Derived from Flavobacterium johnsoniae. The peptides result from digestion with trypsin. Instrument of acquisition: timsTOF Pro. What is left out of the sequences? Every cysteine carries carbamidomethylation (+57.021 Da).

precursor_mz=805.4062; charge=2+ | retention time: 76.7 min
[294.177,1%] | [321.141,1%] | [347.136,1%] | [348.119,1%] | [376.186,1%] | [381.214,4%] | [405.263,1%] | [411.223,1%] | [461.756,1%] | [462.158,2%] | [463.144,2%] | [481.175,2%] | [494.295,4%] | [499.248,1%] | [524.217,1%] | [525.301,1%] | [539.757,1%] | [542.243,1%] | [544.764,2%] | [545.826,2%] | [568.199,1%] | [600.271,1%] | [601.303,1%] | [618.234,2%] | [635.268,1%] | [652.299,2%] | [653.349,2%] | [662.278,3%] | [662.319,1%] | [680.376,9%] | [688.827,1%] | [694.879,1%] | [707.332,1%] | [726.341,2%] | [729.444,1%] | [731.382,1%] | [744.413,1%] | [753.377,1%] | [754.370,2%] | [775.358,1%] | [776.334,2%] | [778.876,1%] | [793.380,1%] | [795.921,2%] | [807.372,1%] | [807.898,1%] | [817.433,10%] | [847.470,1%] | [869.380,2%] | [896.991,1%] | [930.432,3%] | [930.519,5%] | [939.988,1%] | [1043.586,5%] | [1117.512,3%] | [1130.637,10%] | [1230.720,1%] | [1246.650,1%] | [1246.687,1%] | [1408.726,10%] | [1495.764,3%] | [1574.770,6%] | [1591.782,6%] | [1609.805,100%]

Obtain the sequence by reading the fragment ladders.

Precursor: m/z 805.4062; charge: 2+; neutral mass: 1608.798 Da.

y ladder from the C-terminus, baseline water + proton = 19.018:
y2 294.177: +275.159 = a gap that could be F + K
y3 381.214: +87.037 = S
y4 494.295: +113.081 = L/I
y5 680.376: +186.081 = W
y6 817.433: +137.057 = H
y7 930.519: +113.086 = L/I
y8 1043.586: +113.067 = L/I
y9 1130.637: +87.051 = S
y11 1408.726: +278.089 = a gap that could be D + Y, or F + M, or M + M(+15.99)
y12 1495.764: +87.038 = S
Delta (MH+ - last y): 114.04 = N

From a start of one proton (1.007), the b ions read from the N-terminal end:
b(n) 793.380: +792.373 = an open gap
b(n) 930.432: +137.052 = H

These steps get as far as NS<gap 278.089>SLLHWLS<gap 275.159>, leaving the gaps open. L is written for L/I.

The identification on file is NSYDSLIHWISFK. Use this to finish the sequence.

278.089 Da is YD, whose residues add up to 278.090.
275.159 Da is FK, whose residues add up to 275.163.
The peptide's calculated mass is 1608.794 Da.

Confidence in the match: 99%
Ion assignments: 1609.81 is p, 817.43 is y6, 1130.64 is y9, 1408.73 is y11, 680.38 is y5, 930.52 is y7, 1043.59 is y8, 494.30 is y4, 381.21 is y3, 1495.76 is y12, 662.28 is b6-H2O, 930.43 is b8, 776.33 is b7-NH3, 462.16 is b4-H2O, 463.14 is b4-NH3, 793.38 is b7, 347.14 is b3-H2O, 294.18 is y2, 775.36 is b7-H2O, 348.12 is b3-NH3